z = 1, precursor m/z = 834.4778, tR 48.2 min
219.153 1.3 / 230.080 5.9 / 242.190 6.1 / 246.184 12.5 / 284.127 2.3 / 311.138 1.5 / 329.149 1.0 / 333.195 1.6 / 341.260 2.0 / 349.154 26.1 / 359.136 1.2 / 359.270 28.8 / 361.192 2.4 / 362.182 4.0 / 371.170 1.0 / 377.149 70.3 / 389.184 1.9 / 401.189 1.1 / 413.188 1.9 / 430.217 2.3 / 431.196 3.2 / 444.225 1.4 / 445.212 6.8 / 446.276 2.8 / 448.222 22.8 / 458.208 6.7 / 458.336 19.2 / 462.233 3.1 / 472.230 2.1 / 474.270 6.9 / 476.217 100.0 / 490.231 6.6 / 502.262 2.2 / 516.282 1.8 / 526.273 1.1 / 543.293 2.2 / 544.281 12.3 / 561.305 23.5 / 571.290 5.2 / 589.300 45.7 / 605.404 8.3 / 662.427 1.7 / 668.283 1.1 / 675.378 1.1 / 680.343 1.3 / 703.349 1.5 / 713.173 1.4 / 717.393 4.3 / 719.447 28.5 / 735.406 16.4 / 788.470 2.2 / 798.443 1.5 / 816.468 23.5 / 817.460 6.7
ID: DGGFVLKV
Probability correct: 98%
PTMs: none
Chemical formula: C39H63N9O11
Calculated monoisotopic mass: 833.4647 Da
Precursor mass error: +7.0 ppm
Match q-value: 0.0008
Protein: Obscurin-like protein 1 (OBSL1, O75147)
Protein positions: 299-306
Protein's organism: Homo sapiens
Observed mass: 833.471 Da
Residues the ladder does not order: none
Peaks accounted for: 476.217 b5, 377.149 b4, 589.300 b6, 359.270 y3, 719.447 y7, 349.154 a4, 561.305 a6, 816.468 prec-18, 448.222 a5, 458.336 y4, 246.184 y2, 605.404 y5, 817.460 prec-17, 458.208 b5-18, 242.190 int(LK), 230.080 b3, 571.290 b6-18, 717.393 b7, 361.192 int(GGFV), 341.260 y3-18, 662.427 y6, 359.136 b4-18

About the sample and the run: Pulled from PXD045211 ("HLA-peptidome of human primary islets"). The sample originates from Homo sapiens. Islets lysed by bead beating in IGEPAL buffer; HLA-I complexes immunoprecipitated with W6/32 beads, peptides acid-eluted, 5 kDa filtered, C18 cleaned; nanoElute Aurora C18 60 min gradient on timsTOF SCP, DDA-PASEF. Protease digestion: not performed. Acquisition was done on timsTOF SCP.